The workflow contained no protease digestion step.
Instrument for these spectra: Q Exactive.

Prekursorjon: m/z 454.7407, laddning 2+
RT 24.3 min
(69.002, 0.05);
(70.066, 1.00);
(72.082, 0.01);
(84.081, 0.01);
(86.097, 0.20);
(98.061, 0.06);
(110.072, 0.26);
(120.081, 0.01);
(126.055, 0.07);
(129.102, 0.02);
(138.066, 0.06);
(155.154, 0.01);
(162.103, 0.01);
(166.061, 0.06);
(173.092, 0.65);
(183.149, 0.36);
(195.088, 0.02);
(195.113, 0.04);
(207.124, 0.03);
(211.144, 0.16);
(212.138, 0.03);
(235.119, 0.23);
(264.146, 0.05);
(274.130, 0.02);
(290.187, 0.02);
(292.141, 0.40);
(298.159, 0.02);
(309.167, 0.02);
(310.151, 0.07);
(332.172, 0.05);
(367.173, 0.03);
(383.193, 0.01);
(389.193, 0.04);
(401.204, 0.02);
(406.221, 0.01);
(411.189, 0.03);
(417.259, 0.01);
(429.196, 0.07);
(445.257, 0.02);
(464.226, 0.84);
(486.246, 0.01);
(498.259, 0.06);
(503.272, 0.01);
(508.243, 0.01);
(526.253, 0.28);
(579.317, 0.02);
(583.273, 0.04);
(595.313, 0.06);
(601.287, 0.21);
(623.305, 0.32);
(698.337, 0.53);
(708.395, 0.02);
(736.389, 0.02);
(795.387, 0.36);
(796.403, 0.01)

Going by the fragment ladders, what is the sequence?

The neutral mass is 907.467 Da for the 2+ precursor at m/z 454.7407.

In the y series, reading runs from the C-terminus and begins at water plus a proton (19.018):
y2 173.092: +154.074 = a gap, perhaps G + P
y3 310.151: +137.059 = H
y4 367.173: +57.022 = G
y5 464.226: +97.053 = P
y6 601.287: +137.061 = H
y7 698.337: +97.050 = P
y8 795.387: +97.050 = P
Interval from the last y ion to the full peptide (MH+): 113.09 = L/I

From the N-terminus, the b series, with one proton (1.007) as its origin:
b2 211.144: +210.137 = a gap, perhaps L/I + P
b4 445.257: +234.113 = a gap, perhaps A + Y, or F + S, or H + P
b? 736.389: +291.132 = a gap, perhaps Q + Y
Final b -> MH+ less water: 154.07 = a gap, perhaps G + P

Together the steps give LPPHPGH{154.074}, with each open stretch written as its mass. Leu and Ile weigh the same, so both are written L.

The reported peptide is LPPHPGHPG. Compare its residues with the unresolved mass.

PG accounts for the 154.074 gap (calc. 154.074).
Whole peptide: calculated 907.466 Da, measured 907.467.

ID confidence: almost certain
Matched peaks:
y2: 173.092
y3: 310.151
y4: 367.173
y5: 464.226
y6: 601.287
y7: 698.337
y8: 795.387
b2: 211.144
b4: 445.257
b7: 736.389
y3-H2O: 292.141
b3-H2O: 290.187
a2: 183.149
a4: 417.259
a7: 708.395
int(GH): 195.088
int(PP): 195.113
int(PH-CO): 207.124
int(PH): 235.119
int(PPH): 332.172
int(PHPG): 389.193
int(HPGH): 429.196
int(PPHPG): 486.246
int(PHPGH): 526.253
int(PPHPGH): 623.305
Imm-P: 70.066
Imm-L/I: 86.097
Imm-H: 110.072